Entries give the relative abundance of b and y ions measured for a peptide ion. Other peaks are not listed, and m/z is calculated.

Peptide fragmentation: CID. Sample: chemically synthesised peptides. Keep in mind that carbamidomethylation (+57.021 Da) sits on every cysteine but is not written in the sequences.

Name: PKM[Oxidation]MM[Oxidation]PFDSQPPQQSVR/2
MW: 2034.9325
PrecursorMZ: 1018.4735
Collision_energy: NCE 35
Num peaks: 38
361.22 22 y3
373.19 10 b3
470.25 3 y8(2+)
489.28 25 y4
504.23 21 b4
571.28 2 y10(2+)
613.26 14 b10(2+)
617.34 5 y5
651.27 48 b5
693.34 9 y12(2+)
714.39 73 y6
748.32 11 b6
766.86 9 y13(2+)
774.34 14 b13(2+)
811.44 999 y7
832.38 23 y14(2+)
838.37 10 b14(2+)
881.88 18 b15(2+)
895.39 25 b7
905.90 38 y15(2+)
931.42 11 b16(2+)
939.50 69 y8
1010.41 181 b8
1026.53 611 y9
1097.45 108 b9
1141.56 57 y10
1225.51 264 b10
1288.63 5 y11
1322.56 21 b11
1385.68 350 y12
1419.61 2 b12
1532.72 43 y13
1547.67 17 b13
1663.76 33 y14
1675.73 19 b14
1762.76 6 b15
1810.79 7 y15
1861.83 14 b16

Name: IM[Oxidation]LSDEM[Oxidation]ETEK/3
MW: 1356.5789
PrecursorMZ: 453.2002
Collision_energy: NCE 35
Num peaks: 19
147.11 123 y1
189.11 20 y3(2+)
261.13 248 b2
276.16 66 y2
327.14 119 y5(2+)
374.21 999 b3
377.20 185 y3
391.67 220 y6(2+)
461.24 157 b4
492.69 39 y8(2+)
506.25 229 y4
549.24 121 y9(2+)
576.27 932 b5
622.75 39 y10(2+)
653.28 66 y5
705.31 416 b6
852.35 46 b7
897.35 3 y7
981.39 10 b8

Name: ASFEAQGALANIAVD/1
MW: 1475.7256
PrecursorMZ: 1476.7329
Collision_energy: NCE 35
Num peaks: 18
417.23 4 y4
602.31 35 y6
634.28 5 b6
691.30 3 b7
715.40 45 y7
762.34 32 b8
786.44 33 y8
843.46 25 y9
875.43 90 b9
946.46 170 b10
971.52 55 y10
1042.55 80 y11
1060.51 154 b11
1171.60 21 y12
1173.59 999 b12
1244.63 380 b13
1318.66 20 y13
1343.70 870 b14

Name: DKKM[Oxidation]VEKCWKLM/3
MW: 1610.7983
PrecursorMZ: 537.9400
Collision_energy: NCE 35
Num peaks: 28
196.12 6 y3(2+)
244.13 91 b2
260.13 25 b4(2+)
263.14 148 y2
289.16 30 y4(2+)
369.18 40 y5(2+)
372.22 104 b3
374.19 39 b6(2+)
391.24 49 y3
433.22 180 y6(2+)
438.24 170 b7(2+)
497.75 59 y7(2+)
518.25 514 b8(2+)
519.26 460 b4
577.32 217 y4
611.29 210 b9(2+)
620.80 282 y9(2+)
675.34 999 b10(2+)
684.85 752 y10(2+)
731.88 746 b11(2+)
737.35 122 y5
747.37 78 b6
748.89 76 y11(2+)
865.44 36 y6
875.47 58 b7
994.48 12 y7
1093.55 7 y8
1221.58 9 b9

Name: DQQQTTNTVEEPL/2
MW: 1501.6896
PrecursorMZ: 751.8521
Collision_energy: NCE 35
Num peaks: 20
229.15 368 y2
244.09 53 b2
358.20 92 y3
372.15 53 b3
487.24 145 y4
500.21 87 b4
586.31 172 y5
601.26 234 b5
687.36 999 y6
801.40 60 y7
816.35 82 b7
902.45 86 y8
917.40 99 b8
1003.49 49 y9
1016.46 231 b9
1131.55 61 y10
1145.51 262 b10
1259.61 47 y11
1274.55 899 b11
1371.60 24 b12

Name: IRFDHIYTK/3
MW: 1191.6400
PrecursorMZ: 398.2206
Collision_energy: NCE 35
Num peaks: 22
147.11 296 y1
206.12 4 y3(2+)
209.13 17 b3(2+)
248.16 124 y2
262.66 113 y4(2+)
270.19 218 b2
331.19 305 y5(2+)
335.18 999 b5(2+)
388.70 601 y6(2+)
411.22 667 y3
417.26 77 b3
462.23 92 y7(2+)
473.25 351 b7(2+)
524.31 961 y4
532.29 934 b4
540.29 50 y8(2+)
661.37 15 y5
669.35 527 b5
776.39 10 y6
782.43 89 b6
923.46 1 y7
945.49 7 b7

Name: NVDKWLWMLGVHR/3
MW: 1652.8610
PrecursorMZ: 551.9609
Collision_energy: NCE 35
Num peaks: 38
156.59 2 y2(2+)
175.12 50 y1
206.13 15 y3(2+)
214.12 76 b2
229.12 5 b4(2+)
234.64 66 y4(2+)
291.18 133 y5(2+)
312.18 89 y2
322.16 6 b5(2+)
329.15 22 b3
356.70 99 y6(2+)
411.25 121 y3
449.74 140 y7(2+)
457.24 32 b4
468.27 976 y4
471.75 119 b7(2+)
506.28 59 y8(2+)
537.27 197 b8(2+)
581.35 558 y5
593.81 76 b9(2+)
599.32 111 y9(2+)
622.32 52 b10(2+)
643.32 66 b5
663.37 65 y10(2+)
671.85 20 b11(2+)
712.39 319 y6
720.88 999 y11(2+)
740.38 131 b12(2+)
756.40 168 b6
770.42 61 y12(2+)
898.47 52 y7
942.48 192 b7
1011.56 13 y8
1073.52 119 b8
1186.61 10 b9
1197.64 5 y9
1243.63 7 b10
1342.70 4 b11

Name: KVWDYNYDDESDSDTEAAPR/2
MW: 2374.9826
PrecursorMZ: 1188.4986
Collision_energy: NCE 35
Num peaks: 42
343.21 29 y3
414.25 267 y4
414.25 267 b3
529.28 341 b4
543.29 82 y5
589.25 7 y11(2+)
644.34 678 y6
692.34 115 b5
704.28 1 y13(2+)
708.29 7 b11(2+)
759.36 109 y7
785.81 5 y14(2+)
806.38 75 b6
809.32 7 b13(2+)
846.40 999 y8
917.36 8 b15(2+)
924.36 44 y16(2+)
961.42 253 y9
969.45 178 b7
981.88 9 y17(2+)
981.88 9 b16(2+)
1017.40 13 b17(2+)
1048.45 625 y10
1074.92 177 y18(2+)
1084.47 549 b8
1101.44 32 b19(2+)
1124.45 108 y19(2+)
1177.50 442 y11
1199.50 245 b9
1292.52 936 y12
1328.54 197 b10
1407.55 767 y13
1415.57 58 b11
1530.60 504 b12
1570.61 547 y14
1617.63 35 b13
1684.66 519 y15
1732.66 333 b14
1833.71 25 b15
1847.72 693 y16
1962.75 287 y17
1962.75 287 b16